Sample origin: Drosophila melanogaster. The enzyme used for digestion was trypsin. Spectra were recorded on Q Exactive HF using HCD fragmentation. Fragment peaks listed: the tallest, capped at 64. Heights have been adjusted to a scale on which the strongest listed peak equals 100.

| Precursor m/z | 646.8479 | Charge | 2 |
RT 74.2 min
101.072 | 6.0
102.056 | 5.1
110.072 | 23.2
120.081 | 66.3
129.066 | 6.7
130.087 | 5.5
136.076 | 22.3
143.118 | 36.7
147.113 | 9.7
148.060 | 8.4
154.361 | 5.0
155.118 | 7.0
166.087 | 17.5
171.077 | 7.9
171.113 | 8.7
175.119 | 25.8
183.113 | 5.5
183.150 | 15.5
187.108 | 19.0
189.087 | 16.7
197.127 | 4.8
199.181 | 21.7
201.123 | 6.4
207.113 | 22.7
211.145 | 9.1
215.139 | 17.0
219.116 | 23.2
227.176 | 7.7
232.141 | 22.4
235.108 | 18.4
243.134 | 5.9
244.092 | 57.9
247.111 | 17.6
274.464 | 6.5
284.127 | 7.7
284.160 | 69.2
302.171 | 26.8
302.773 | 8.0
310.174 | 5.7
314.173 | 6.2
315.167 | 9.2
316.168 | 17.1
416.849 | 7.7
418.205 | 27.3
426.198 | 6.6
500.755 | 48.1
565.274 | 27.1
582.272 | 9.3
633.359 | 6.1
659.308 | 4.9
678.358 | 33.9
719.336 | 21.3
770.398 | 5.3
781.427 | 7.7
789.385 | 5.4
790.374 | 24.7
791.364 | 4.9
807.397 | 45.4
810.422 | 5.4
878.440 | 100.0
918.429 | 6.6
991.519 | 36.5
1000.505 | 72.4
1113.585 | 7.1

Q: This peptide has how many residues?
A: Its length is 12 residues.

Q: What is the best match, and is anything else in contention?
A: STLLAELFGEGR (0.99)

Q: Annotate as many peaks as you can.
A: y1 (175.119), y2 (232.141), y4 (418.205), y5 (565.274), y6 (678.358), y7 (807.397), y8 (878.440), y9 (991.519), b2 (189.087), b3 (302.171), y7-18 (789.385), y7-17 (790.374), b2-18 (171.077), b3-18 (284.160), internal-TL-18 (197.127), internal-LL-28 (199.181), internal-TL (215.139), internal-LL (227.176), internal-EL (243.134), internal-GEG (244.092), internal-LAE (314.173), imm. E (102.056), imm. F (120.081)

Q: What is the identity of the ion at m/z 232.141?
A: m/z 232.141 is due to y2, that is, the last 2 residues (GR), charge 1+.

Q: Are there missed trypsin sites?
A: Zero.

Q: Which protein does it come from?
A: GH08630p (Ktl, Q9VDH3), residues 26 to 37.

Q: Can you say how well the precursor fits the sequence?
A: The m/z should be 646.8459 in theory, so the error is +3.1 ppm.